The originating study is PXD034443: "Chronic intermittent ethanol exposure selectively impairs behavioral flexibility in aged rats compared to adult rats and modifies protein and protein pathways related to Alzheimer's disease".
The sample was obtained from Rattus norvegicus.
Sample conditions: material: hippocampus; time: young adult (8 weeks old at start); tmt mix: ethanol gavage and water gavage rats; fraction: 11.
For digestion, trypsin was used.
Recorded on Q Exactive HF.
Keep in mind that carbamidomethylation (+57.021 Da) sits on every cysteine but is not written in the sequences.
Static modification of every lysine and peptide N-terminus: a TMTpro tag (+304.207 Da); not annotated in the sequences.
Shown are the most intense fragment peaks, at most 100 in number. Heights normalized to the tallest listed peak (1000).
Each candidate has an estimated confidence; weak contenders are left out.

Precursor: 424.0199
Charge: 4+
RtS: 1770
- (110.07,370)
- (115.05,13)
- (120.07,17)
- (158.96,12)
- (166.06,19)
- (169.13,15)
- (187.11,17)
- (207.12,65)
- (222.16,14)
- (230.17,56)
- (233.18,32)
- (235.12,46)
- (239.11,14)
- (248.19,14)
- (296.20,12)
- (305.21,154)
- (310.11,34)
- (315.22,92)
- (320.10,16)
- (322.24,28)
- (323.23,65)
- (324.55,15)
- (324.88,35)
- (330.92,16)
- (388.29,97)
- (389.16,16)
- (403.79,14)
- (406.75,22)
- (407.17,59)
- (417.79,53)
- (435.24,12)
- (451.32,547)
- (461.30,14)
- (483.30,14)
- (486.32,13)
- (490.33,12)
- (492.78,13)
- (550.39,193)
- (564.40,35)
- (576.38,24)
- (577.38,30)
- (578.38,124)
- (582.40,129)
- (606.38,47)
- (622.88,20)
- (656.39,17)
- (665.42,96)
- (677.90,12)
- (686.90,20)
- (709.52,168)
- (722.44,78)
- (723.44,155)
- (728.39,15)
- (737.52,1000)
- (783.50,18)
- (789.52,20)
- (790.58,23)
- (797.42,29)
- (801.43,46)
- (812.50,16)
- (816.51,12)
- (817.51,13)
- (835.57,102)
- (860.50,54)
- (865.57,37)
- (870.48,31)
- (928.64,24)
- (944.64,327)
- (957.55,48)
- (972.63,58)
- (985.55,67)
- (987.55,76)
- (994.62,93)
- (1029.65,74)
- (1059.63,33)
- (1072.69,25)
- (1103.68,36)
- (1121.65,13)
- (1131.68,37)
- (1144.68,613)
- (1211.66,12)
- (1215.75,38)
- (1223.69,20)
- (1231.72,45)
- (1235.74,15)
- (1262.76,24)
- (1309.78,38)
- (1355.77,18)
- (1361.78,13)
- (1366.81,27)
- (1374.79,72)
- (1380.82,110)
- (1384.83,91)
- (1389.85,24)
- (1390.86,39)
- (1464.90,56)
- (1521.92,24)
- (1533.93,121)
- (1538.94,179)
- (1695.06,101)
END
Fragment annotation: 110.07 H immonium | 305.21 cleaved tag | 310.11 int. HGD | 324.55 b(3)+++ | 407.17 int. PHGD | 417.79 b(2)++ | 451.32 y(1) | 486.32 b(3)++ | 550.39 y(2) | 665.42 y(3) | 709.52 a(1) | 722.44 y(4) | 737.52 b(1)
Likeliest peptide: KPHGDVK
Probability correct: 0.99
Competing matches: none found
Molecular formula: C58[13C]21H132N14[15N]6O19
Mass error: +0.0 ppm
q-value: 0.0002
Neutral mass: 1692.050 Da